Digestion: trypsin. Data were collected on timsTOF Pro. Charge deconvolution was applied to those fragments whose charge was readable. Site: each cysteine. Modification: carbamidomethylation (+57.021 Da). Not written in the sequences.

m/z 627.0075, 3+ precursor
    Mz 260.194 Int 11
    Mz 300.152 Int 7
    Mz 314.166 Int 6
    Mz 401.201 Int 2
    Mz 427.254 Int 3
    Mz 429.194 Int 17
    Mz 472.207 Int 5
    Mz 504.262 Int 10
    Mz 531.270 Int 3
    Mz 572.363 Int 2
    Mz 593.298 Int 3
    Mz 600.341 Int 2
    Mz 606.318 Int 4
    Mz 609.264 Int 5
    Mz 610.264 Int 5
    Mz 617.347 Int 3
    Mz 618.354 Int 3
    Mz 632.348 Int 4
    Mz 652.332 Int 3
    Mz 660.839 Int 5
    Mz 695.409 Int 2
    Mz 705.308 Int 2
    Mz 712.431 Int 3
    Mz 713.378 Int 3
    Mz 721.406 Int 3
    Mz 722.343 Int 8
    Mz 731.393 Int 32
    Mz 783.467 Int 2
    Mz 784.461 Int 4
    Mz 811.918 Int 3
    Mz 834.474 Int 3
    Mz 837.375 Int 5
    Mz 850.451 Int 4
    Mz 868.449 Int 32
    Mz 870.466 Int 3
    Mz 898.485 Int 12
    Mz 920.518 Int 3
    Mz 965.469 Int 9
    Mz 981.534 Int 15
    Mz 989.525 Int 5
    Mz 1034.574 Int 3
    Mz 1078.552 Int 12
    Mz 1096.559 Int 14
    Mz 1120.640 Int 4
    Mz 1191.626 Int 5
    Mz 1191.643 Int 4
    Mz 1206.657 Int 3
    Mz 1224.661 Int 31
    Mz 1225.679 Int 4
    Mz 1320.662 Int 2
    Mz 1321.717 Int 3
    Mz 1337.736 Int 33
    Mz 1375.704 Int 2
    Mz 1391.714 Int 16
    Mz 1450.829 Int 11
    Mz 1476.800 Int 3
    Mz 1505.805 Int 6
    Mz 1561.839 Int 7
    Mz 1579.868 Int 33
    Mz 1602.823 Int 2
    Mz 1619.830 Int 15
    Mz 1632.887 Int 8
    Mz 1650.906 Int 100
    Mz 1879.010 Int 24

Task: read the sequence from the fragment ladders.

The neutral mass is 1878.001 Da for the 3+ precursor at m/z 627.0075.

In the y series, reading runs from the C-terminus and begins at water plus a proton (19.018):
y2 260.194: +241.176 = possibly K + L/I (order not shown)
y4 504.262: +244.068 = possibly D + E (order not shown)
y5 617.347: +113.085 = L/I
y6 731.393: +114.046 = N
y7 868.449: +137.056 = H
y8 981.534: +113.085 = L/I
y9 1096.559: +115.025 = D
y10 1224.661: +128.102 = K
y11 1337.736: +113.075 = L/I
y12 1450.829: +113.093 = L/I
y13 1579.868: +129.039 = E
y14 1650.906: +71.038 = A
Whole peptide (MH+) minus the last y ion: 228.10 = possibly D + L/I, or E + V, or M + P, or N + N (order not shown)

b-ion series, N-terminus onward, starting at 1.007 (a proton):
b? 300.152: +299.145 = possibly L/I + W (order not shown)
b? 429.194: +129.042 = E
b? 783.467: +354.273 = residues left unassigned
b? 898.485: +115.018 = D
b? 1619.830: +721.345 = residues left unassigned
Step from the last b ion to MH+ less water: 241.17 = possibly K + L/I (order not shown)

So far the sequence reads <228.10>AELLKDLHNL<244.068><241.176>, with masses in place of the unread parts. I and L are not distinguished.

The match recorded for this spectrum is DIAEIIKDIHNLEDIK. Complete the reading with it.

- DI: calculated 228.111, observed 228.10
- ED: calculated 244.070, observed 244.068
- IK: calculated 241.179, observed 241.176
Its calculated mass is 1878.010 Da, and the precursor gives 1878.001.

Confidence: 0.99
Ion assignments: y2 = 260.194, b3 = 300.152, a4 = 401.201, int. IAEI = 427.254, b4 = 429.194, y4 = 504.262, y5 = 617.347, y6-H2O = 713.378, y6 = 731.393, b7 = 783.467, y7-H2O = 850.451, y7 = 868.449, b8 = 898.485, y8 = 981.534, y9-H2O = 1078.552, y9 = 1096.559, y10-H2O = 1206.657, y10 = 1224.661, y11 = 1337.736, y12 = 1450.829, y13-H2O = 1561.839, y13 = 1579.868, b14-NH3 = 1602.823, b14 = 1619.830, y14-H2O = 1632.887, y14 = 1650.906, p = 1879.010